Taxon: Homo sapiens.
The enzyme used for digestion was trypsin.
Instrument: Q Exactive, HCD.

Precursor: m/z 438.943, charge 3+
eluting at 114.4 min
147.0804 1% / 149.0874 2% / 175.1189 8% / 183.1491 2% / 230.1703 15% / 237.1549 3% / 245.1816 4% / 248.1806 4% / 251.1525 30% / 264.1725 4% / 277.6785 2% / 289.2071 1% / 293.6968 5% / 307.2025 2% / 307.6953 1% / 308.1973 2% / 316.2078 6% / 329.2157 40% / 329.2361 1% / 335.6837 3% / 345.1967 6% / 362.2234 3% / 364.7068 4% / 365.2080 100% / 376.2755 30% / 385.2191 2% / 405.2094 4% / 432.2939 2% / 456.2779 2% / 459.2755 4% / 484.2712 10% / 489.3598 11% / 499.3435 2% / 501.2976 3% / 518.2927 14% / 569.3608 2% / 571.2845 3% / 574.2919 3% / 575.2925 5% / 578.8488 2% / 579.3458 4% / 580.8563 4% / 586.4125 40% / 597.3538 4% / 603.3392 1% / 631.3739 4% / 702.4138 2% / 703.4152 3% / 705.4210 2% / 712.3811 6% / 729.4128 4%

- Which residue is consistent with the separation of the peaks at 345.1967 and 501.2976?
  The observed gap, 156.1009, agrees with the residue mass of arginine (R), 156.1011.

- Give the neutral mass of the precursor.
  Multiplying (m/z − 1.00728) by 3 gives a neutral mass of 1313.807 Da.

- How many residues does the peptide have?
  Length: 7 residues.

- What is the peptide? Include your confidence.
  (tmt)-DRLDPLK(tmt), 99%

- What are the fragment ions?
  y1: 376.2755
y2: 489.3598
y2^2: 245.1816
y3: 586.4125
b1: 345.1967
b2: 501.2976
b2^2: 251.1525
b3^2: 307.6953
b4: 729.4128
b4^2: 365.2080
b2-NH3: 484.2712
b3-NH3: 597.3538
b4-NH3: 712.3811
internal RLD: 385.2191
whole tag: 230.1703

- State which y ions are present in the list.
  y1, y2 and y3.